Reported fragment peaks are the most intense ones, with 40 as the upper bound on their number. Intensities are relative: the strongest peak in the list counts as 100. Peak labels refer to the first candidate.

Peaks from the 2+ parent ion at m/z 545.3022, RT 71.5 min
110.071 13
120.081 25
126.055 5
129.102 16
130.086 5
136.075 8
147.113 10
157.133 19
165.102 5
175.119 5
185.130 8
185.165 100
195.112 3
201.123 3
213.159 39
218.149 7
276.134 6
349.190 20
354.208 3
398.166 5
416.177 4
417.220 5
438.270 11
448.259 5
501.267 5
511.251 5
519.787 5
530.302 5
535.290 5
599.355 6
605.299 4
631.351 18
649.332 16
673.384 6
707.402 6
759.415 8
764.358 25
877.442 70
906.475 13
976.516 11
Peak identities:
y1 +K: 147.113
y2 +A: 218.149
y3 +M: 349.190
y4 +V: 448.259
y5 +S: 535.290
y6 +N: 649.332
y7 +D: 764.358
y8 +L: 877.442
y9 +V: 976.516
b2 +IV: 213.159
y1-H2O: 129.102
y1-NH3: 130.086
y2-NH3: 201.123
a2: 185.165
int DNSV: 416.177
Proposed peptides:
#1 IVLDNSVMAK: 99%
PTMs: none
Formula: C47H84N12O15S
Theoretical neutral mass: 1088.5900 Da
Bonds covered: 9 of 9
Protein match: Dynein axonemal heavy chain 8 (DNAH8, Q96JB1)
Protein positions: 1639-1648
Order not fixed by the main ion series: none

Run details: Sample source (organism): Homo sapiens. enzyme=trypsin. Precursors were fragmented using HCD.